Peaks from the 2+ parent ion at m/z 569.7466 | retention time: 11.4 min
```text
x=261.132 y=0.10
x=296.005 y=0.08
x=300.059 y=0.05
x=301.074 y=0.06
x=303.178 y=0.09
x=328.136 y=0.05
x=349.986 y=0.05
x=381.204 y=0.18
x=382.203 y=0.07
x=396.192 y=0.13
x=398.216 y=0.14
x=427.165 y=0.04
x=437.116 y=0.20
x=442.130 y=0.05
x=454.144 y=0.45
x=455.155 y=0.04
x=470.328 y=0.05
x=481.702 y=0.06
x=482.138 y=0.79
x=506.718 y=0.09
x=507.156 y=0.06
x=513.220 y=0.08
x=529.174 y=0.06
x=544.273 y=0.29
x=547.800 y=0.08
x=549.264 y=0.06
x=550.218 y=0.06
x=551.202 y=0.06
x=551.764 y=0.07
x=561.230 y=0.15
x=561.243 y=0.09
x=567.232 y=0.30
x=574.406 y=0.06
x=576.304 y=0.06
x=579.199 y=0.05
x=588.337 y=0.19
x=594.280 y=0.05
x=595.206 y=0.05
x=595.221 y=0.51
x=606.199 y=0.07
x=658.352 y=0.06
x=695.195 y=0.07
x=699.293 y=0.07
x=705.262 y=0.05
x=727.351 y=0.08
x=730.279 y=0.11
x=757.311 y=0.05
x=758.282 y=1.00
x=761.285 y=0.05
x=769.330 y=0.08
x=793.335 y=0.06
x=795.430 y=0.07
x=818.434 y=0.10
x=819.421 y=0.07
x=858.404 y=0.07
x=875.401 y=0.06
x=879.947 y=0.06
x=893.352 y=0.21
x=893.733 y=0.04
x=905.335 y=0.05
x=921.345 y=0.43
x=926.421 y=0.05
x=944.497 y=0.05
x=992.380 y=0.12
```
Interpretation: C[+57.0215]SN[-17.0265]HIYYAK
Estimated confidence: 0.55
Fragment assignments: b6+ = 758.282 | b4+ = 482.138 | b5+ = 595.221 | a4+ = 454.144 | b7+ = 921.345 | y4+ = 544.273 | a7+ = 893.352 | y3+ = 381.204 | p-NH3++ = 561.230 | b8+ = 992.380

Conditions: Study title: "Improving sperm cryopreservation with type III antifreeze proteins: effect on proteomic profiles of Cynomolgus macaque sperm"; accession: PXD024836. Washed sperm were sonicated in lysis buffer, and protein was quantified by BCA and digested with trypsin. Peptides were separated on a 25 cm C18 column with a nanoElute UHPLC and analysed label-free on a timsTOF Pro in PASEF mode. Conditions of this sample: organism: Macaca fascicularis; material: sperm. Proteolysis was carried out with trypsin. What were the spectra measured on? timsTOF Pro.